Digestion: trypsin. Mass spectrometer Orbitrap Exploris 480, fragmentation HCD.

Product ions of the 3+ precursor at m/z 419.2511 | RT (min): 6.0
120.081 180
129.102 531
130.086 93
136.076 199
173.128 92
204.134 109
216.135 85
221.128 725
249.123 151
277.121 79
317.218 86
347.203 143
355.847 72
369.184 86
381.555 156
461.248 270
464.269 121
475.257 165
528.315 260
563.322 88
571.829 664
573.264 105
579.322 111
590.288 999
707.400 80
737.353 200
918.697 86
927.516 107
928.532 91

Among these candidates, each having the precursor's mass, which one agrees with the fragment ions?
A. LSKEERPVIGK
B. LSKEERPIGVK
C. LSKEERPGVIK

Option A. b and y ions matched in the spectrum: 6 for A, 4 for B and 4 for C.

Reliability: 0.99
Labelled peaks: 129.102 [y1-H2O], 130.086 [y1-NH3], 173.128 [a2], 204.134 [y2], 317.218 [y3], 381.555 [y10+++], 464.269 [y8++], 528.315 [y9++], 563.322 [y10-NH3++], 571.829 [y10++], 927.516 [y8]